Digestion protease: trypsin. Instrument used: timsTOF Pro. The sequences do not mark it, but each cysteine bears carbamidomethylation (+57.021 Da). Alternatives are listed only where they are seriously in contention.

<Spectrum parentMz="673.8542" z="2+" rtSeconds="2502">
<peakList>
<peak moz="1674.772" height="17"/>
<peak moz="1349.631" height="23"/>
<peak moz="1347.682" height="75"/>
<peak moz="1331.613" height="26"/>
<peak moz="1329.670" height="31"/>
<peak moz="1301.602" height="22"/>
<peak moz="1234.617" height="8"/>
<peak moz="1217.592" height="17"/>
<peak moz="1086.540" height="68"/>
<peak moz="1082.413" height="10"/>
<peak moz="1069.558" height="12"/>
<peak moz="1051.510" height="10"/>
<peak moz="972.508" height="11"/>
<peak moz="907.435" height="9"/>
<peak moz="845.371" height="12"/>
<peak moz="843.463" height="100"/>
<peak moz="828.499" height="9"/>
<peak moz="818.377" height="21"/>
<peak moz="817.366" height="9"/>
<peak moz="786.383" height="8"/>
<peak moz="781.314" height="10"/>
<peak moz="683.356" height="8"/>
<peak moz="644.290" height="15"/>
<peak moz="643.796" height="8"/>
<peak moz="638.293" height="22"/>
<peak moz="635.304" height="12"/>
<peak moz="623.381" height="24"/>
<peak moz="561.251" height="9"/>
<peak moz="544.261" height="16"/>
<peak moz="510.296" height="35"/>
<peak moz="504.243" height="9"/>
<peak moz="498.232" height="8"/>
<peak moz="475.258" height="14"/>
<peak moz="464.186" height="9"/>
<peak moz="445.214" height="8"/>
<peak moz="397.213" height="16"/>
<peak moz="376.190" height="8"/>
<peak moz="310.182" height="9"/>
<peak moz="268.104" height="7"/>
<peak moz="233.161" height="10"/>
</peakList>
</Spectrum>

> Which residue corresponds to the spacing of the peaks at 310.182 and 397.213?
Gap: 87.031 | Match: serine (S) | Residue mass: 87.032

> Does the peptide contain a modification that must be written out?
No, none.

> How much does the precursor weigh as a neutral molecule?
The value is 1345.694 Da, the product of (m/z − 1.00728) and 2.

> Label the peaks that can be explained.
y2 310.18 | y3 397.21 | y4 510.30 | y5 623.38 | y7 843.46 | y9 1086.54 | b3 376.19 | b4 504.24 | a2 233.16

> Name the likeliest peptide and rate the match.
LFDQGYILSYK
Estimated confidence: very strong
Next best: nothing close